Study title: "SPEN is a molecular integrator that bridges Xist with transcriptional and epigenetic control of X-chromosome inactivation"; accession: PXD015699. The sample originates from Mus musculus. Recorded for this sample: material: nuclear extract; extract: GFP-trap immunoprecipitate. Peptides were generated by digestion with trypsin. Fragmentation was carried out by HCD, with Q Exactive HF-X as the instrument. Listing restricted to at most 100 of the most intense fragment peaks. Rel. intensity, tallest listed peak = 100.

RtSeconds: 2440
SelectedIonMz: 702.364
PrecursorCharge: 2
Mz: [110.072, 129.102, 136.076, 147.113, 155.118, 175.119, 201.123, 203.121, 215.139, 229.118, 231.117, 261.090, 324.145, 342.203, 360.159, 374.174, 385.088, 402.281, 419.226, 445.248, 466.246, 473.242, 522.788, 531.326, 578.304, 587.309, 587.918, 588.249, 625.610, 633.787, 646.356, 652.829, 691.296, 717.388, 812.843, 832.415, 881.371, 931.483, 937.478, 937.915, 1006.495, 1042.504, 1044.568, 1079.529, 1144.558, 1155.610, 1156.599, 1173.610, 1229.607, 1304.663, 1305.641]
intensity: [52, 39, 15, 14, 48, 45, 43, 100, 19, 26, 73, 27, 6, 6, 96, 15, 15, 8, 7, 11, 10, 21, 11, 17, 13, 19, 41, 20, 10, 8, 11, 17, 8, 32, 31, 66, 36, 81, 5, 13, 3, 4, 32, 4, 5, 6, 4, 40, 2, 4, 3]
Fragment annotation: 175.119 = y1 | 203.121 = a2 | 231.117 = b2 | 261.090 = int. ME | 342.203 = int. EIV | 360.159 = b3 | 374.174 = int. MEI | 402.281 = y3 | 445.248 = a4 | 466.246 = y8(2+) | 473.242 = b4 | 522.788 = y9(2+) | 531.326 = y4 | 578.304 = y10-18(2+) | 587.309 = y10(2+) | 646.356 = y5 | 652.829 = y11(2+) | 717.388 = y6 | 832.415 = y7 | 931.483 = y8 | 1044.568 = y9 | 1155.610 = y10-18 | 1173.610 = y10 | 1229.607 = b11 | 1304.663 = y11
Best hit: VMEIVDADEKVR, near certain
Mods: none | Matched intensity: 62% | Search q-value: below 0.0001 | Precursor neutral mass: 1402.713 Da | Order not shown by the fragments: K10-V11